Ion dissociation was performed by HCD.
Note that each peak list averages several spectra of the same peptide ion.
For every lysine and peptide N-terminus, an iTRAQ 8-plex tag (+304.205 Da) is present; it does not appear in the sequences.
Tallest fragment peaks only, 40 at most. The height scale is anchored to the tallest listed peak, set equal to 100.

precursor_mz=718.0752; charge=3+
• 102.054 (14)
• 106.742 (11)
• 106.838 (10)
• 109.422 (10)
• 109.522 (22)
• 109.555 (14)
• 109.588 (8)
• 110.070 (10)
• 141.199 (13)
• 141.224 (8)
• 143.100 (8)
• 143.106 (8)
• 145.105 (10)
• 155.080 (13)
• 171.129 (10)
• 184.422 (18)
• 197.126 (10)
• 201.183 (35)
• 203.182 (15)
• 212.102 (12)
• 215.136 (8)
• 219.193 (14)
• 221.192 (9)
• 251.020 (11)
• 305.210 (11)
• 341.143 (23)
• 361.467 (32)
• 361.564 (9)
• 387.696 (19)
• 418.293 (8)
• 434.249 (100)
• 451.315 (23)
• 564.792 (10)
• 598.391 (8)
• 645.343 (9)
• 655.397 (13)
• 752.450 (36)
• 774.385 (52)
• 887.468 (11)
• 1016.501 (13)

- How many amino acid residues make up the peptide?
  Its length is 14 residues.

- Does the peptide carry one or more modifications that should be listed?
  No reportable modification.

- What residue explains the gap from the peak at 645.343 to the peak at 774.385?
  With a residue mass of 129.043, glutamate (E) matches the gap of 129.042.

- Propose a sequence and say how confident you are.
  EPNEIEIASLPGFK - confident

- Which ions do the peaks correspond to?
    434.249 b1
  774.385 b4
  752.450 y4
  341.143 int PNE
  451.315 y1
  102.054 immonium E
  1016.501 b6
  655.397 y3
  305.210 cleaved tag
  887.468 b5
  645.343 b3

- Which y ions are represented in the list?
  y1, y3 and y4.